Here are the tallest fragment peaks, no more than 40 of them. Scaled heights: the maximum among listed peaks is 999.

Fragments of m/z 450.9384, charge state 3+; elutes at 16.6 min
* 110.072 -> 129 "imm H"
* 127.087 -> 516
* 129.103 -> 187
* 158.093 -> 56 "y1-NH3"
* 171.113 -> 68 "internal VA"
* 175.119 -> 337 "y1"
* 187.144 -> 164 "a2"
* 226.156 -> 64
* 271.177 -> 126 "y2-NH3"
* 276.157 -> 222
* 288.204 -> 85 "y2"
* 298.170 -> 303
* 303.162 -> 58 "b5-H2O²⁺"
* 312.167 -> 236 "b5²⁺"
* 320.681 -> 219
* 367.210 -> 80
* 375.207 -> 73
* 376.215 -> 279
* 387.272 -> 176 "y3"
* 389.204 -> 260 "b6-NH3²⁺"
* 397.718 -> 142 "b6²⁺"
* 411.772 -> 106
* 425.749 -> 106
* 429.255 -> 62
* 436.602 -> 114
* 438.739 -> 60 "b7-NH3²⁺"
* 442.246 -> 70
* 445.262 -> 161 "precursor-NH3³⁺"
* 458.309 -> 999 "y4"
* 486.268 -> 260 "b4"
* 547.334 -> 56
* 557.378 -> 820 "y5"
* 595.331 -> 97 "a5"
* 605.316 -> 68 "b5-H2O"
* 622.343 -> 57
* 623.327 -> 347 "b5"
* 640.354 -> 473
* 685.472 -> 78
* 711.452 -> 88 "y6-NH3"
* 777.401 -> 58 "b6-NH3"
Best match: TLRDHK[+43.0058]VAVLR (90%)
PTMs: carbamylation on K6
Formula: C58H103N21O16
Mass error: +3.1 ppm
Backbone bonds with an ion: 7 of 10
From protein: Glucose-6-phosphate 1-dehydrogenase (zwf, A0A0S4KR21)
Residues: 247-257
Neutral mass: 1349.793 Da

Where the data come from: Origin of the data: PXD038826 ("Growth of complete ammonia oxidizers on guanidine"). Species sampled: Candidatus Nitrospira inopinata. Proteolytic enzyme: trypsin. MS2 spectra: HCD, acquired on Q Exactive HF.